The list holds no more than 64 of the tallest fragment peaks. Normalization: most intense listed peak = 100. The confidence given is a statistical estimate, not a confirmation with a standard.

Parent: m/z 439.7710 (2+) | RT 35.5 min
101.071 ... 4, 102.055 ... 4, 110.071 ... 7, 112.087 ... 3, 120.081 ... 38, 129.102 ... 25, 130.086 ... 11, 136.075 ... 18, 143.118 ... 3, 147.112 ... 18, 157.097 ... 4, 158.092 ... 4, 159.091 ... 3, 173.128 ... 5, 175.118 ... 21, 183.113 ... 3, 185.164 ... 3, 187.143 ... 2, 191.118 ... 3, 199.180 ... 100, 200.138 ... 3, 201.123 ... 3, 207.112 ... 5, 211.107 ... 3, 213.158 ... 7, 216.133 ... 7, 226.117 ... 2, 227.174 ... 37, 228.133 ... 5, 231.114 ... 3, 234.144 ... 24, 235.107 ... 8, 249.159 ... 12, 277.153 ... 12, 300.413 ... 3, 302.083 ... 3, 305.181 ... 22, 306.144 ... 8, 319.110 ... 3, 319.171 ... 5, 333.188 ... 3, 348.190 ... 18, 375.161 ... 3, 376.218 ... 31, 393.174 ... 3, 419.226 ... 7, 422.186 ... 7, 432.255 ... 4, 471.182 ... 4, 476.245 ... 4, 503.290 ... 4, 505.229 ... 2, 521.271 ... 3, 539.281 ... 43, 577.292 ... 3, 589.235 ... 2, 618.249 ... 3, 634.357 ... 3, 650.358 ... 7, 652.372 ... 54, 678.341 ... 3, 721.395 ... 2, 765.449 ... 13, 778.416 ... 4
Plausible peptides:
1) LLIYAASK, 99%
Formula: C42H71N9O11; Calculated mass: 877.5273 Da; Precursor error: +0.2 ppm; Share of listed intensity explained: 63%; Cleavages seen: 7 of 7; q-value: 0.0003; Source protein: MRP5 (Ighv9-4, Q925S1); Residues: 185-192; Precursor neutral mass: 877.527 Da
Peak labels: y1-18 at 129.102, y1-17 at 130.086, imm Y at 136.075, y1 at 147.112, a2 at 199.180, internal YA-28 at 207.112, y2-18 at 216.133, b2 at 227.174, y2 at 234.144, internal YA at 235.107, internal IY-28 at 249.159, internal IY at 277.153, y3 at 305.181, internal YAA at 306.144, internal IYA at 348.190, y4 at 376.218, internal YAAS at 393.174, internal IYAA at 419.226, y5-18 at 521.271, y5 at 539.281, y6-18 at 634.357, y7 at 765.449

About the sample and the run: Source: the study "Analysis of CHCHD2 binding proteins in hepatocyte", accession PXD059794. Taxonomy: Mus musculus. The sample: material: primary hepatocytes; genotype: overexpression of human CHCHD2 (adenovirus); extract: co-immunoprecipitation eluate. enzyme=trypsin. MS/MS acquired on Q Exactive HF.